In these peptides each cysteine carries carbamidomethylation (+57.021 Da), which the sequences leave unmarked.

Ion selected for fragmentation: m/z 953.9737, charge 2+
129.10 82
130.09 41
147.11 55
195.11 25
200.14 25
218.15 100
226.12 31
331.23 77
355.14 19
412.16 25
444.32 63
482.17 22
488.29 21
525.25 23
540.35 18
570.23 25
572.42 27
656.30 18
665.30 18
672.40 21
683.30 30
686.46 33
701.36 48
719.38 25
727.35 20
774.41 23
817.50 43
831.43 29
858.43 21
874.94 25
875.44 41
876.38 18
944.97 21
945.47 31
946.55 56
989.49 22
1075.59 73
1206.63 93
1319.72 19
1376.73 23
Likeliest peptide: ASSGGGGGGLMEEMNKLLAK [confident, 99%]
Elemental formula: C78H135N23O28S2
Precursor error: +2.1 ppm
Bonds covered: 15 of 19
Precursor neutral mass: 1905.933 Da
Interpreted peaks: y1-H2O = 129.10; y1-NH3 = 130.09; y1 = 147.11; y2-H2O = 200.14; y2 = 218.15; y3 = 331.23; y4 = 444.32; b9-H2O = 570.23; y5 = 572.42; y6 = 686.46; y15++ = 774.41; y7 = 817.50; y17++ = 831.43; y18++ = 874.94; y18++ isotope = 875.44; parent-H2O++ = 944.97; parent-H2O++ isotope = 945.47; y8 = 946.55; y9 = 1075.59; y10 = 1206.63; y11 = 1319.72; y12 = 1376.73

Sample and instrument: Species: Homo sapiens. Cleaved with trypsin. Which fragmentation method? HCD.